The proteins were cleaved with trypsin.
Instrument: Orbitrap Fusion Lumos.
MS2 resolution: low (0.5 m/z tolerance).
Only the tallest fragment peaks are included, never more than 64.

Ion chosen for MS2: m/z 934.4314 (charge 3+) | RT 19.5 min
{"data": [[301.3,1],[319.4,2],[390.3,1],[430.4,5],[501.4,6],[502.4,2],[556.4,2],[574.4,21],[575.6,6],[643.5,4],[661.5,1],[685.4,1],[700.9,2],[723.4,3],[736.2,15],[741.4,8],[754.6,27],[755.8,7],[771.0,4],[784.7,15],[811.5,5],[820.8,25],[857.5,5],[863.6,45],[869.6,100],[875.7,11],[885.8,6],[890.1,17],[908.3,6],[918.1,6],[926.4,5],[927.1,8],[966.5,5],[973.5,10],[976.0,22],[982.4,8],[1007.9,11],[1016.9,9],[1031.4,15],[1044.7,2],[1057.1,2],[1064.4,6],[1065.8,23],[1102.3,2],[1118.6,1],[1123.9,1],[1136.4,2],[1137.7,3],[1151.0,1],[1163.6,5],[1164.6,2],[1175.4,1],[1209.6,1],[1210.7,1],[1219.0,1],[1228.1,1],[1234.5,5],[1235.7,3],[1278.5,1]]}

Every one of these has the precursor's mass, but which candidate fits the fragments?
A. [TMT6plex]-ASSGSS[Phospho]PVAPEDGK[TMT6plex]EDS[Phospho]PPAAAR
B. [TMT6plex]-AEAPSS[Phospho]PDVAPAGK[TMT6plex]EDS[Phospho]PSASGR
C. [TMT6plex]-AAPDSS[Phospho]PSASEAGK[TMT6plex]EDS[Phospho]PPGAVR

Option: B; peptide: [TMT6plex]-AEAPSS[Phospho]PDVAPAGK[TMT6plex]EDS[Phospho]PSASGR. Matched fragment ions of the b and y series: 4 for A, 19 for B and 6 for C.

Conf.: 0.85
Not ruled out: [TMT6plex]-AEAPSS[Phospho]PDVAPAGK[TMT6plex]EDSPS[Phospho]ASGR, probability 0.05
Identified fragments for the first candidate: 574.4: y6; 741.4: y7; 736.2: y12(2+); 784.7: y13(2+); 869.6: y15(2+); 927.1: y16(2+); 430.4: b2; 501.4: b3; 1064.4: b8; 1163.6: b9; 1234.5: b10; 973.5: b15(2+); 1031.4: b16(2+); 556.4: y6-H2O; 643.5: y7-H3PO4; 723.4: y7-H2O; 771.0: y14-H3PO4(2+); 820.8: y15-H3PO4(2+); 918.1: y16-H2O(2+); 1137.7: y21-H3PO4(2+); 754.6: b6-H3PO4; 982.4: b16-H3PO4(2+); 1065.8: b17-H3PO4(2+) or b9-H3PO4; 502.4: b3 isotope; 1164.6: b9 isotope; 1235.7: b10 isotope